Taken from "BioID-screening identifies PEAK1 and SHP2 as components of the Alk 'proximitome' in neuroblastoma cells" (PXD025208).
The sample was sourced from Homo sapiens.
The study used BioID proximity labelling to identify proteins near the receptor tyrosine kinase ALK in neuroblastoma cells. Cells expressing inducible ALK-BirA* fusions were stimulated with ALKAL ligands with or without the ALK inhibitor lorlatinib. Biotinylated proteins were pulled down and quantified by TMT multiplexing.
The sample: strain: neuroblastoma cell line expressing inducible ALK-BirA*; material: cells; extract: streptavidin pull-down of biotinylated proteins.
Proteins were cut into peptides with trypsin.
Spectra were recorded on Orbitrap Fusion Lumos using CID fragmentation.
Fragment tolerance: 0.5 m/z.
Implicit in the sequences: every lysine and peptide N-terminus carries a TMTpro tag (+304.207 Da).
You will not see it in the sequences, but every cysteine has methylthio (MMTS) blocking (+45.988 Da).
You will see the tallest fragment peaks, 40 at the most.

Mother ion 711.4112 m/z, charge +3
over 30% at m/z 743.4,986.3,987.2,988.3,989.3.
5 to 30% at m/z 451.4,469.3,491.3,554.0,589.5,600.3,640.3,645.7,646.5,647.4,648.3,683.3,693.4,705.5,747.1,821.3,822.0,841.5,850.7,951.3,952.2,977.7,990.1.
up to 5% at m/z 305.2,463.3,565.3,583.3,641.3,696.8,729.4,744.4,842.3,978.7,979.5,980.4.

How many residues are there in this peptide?
The peptide is 10 residues long.

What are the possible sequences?
WCPTTNKPVK - 99%

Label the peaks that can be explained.
451.4: y1, 463.3: a1, 491.3: b1, 640.3: b2, 641.3: b2 iso1, 647.4: y3, 648.3: y3 iso1, 705.5: precursor-H2O 3+, 743.4: b7 2+, 747.1: y8 2+, 821.3: y9 2+ or b4-NH3, 841.5: b9 2+

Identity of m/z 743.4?
The ion observed at m/z 743.4 is b7 2+. It represents the first 7 residues (WCPTTNK), charge 2+.

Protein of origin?
HMG box transcription factor BBX (BBX, Q8WY36), residues 149 to 158.

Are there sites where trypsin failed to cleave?
None were missed.

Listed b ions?
b1, b2, b7 and b9.